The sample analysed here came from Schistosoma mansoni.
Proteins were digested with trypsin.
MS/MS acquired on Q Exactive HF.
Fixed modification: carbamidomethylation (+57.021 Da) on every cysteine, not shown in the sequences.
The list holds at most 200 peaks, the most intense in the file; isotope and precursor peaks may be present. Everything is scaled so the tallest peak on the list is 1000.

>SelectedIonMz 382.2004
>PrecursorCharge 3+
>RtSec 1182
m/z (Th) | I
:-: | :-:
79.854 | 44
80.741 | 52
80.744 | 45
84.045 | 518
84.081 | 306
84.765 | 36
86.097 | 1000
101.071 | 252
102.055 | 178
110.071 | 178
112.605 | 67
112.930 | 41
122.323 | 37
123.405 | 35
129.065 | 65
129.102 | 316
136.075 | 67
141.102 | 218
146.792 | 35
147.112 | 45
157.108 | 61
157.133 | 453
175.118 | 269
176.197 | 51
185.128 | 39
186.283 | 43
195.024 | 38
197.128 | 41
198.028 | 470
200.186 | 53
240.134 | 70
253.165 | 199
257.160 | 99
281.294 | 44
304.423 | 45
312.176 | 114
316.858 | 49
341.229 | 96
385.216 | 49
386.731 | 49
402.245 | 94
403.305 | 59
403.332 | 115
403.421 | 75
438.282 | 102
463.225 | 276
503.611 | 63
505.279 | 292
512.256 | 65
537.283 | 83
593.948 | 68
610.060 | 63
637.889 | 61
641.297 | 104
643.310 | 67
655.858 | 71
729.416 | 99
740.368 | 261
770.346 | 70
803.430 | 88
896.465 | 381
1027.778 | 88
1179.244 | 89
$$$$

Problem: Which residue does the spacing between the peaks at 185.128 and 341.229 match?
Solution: The step is 156.101; arginine (R) has residue mass 156.101 and matches it.

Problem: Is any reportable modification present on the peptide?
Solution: Yes. Present: oxidation on M6.

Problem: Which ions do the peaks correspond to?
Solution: {"86.097": "L/I immonium", "157.108": "y1-H2O", "157.133": "a2", "175.118": "y1", "185.128": "b2", "341.229": "b3", "438.282": "b4", "463.225": "y4", "505.279": "y9-CH4SO 2+", "537.283": "y9 2+", "740.368": "y7-CH4SO", "896.465": "y8-CH4SO"}

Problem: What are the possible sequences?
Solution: {"ALRPPM(+15.99)SNSR": "99%"}

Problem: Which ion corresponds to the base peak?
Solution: Ion: L/I immonium. m/z: 86.097. Corresponds to the immonium ion of leucine or isoleucine.